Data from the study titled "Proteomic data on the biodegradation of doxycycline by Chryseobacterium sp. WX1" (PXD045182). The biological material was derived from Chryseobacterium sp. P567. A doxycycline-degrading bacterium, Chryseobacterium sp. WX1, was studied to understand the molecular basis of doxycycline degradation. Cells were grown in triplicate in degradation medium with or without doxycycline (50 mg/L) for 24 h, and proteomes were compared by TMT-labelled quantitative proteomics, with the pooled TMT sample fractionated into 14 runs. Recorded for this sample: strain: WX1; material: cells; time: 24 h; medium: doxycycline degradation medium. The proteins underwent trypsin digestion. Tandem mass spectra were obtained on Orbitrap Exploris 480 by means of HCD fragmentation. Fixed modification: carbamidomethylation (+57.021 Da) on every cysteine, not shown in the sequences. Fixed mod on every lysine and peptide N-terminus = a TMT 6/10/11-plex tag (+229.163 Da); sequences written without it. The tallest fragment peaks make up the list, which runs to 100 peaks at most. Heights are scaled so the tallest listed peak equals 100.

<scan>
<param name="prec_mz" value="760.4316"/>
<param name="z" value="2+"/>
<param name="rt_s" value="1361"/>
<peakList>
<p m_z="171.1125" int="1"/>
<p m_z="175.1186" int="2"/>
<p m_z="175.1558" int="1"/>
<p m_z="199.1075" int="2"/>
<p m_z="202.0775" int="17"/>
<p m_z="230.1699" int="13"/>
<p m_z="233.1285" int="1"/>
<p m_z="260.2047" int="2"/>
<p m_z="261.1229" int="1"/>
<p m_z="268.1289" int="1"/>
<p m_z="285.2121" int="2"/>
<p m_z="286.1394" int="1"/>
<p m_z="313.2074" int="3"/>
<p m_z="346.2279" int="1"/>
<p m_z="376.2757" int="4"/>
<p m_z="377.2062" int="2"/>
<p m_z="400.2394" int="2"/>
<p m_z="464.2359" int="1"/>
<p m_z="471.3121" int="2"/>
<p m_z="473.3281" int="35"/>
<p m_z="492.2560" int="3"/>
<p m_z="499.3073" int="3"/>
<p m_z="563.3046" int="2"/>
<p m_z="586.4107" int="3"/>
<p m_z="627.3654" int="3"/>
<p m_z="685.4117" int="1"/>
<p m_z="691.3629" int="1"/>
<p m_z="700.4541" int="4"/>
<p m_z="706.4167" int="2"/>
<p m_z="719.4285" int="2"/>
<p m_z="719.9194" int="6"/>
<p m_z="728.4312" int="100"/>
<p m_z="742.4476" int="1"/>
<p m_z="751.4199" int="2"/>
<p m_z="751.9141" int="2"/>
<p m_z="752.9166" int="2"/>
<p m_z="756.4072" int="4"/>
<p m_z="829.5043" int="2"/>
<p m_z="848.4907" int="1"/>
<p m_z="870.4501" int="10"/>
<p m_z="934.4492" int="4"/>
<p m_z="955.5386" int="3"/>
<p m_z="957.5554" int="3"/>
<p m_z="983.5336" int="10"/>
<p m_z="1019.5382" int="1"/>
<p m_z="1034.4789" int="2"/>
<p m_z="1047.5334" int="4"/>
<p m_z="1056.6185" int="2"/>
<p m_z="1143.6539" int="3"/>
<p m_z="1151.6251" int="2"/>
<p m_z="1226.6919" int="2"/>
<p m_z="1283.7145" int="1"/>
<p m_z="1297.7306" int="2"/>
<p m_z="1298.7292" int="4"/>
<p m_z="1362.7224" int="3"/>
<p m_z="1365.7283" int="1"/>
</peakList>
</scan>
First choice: M[Oxidation]SVQENIPK
Confidence in the match: 0.99
Other contenders: none in contention
Modifications: oxidation on M1; Formula: C60[13C]8H116N14[15N]2O20S; Calculated monoisotopic mass: 1518.8482 Da; Error: +0.3 ppm; Share of listed intensity explained: 74%; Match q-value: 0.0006; Measured neutral mass: 1518.849 Da; Order not fixed by the main ion series: none
What each peak is:
ion	m/z
precursor-CH4SO^2	728.43
y_2	473.33
intact tag	230.17
b_7-CH4SO	983.53
b_6-CH4SO	870.45
b_6	934.45
y_4	700.45
b_5-CH4SO	756.41
b_7	1047.53
y_1	376.28
b_4-CH4SO	627.37
y_6	957.56
y_3	586.41
y_8	1143.65
b_3-CH4SO	499.31
y_7	1056.62
b_1	377.21
b_2-CH4SO	400.24
precursor-NH3^2	751.91
y_5	829.50
b_3	563.30
precursor-H2O^2	751.42
b_2	464.24
b_4	691.36
a_7	1019.54